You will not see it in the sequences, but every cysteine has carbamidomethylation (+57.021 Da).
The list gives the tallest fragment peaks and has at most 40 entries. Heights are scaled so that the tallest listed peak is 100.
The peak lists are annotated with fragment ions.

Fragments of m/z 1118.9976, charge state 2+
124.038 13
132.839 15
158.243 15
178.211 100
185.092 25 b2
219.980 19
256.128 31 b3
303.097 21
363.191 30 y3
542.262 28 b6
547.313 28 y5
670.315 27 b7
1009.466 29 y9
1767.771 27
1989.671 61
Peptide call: SPASQAQGEDSGIESMDALSEK - 90%
Calculated mass: 2235.9801 Da
Observed mass: 2235.981 Da
Residues the ladder does not order: S1-P2, S4-A6, G8-I13, E14-D17, A18-L19, S20-K22

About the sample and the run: Species listed for the study: Spodoptera frugiperda and Trichoplusia ni. Recorded for this sample: strain: High Five; material: cells; extract: tryptic peptides, high pH reversed-phase prefractionated; method: MaxQuant Andromeda peak list, HCD FTMS. Proteolysis: trypsin. Fragments with a clear isotope pattern were recalculated as singly charged ions.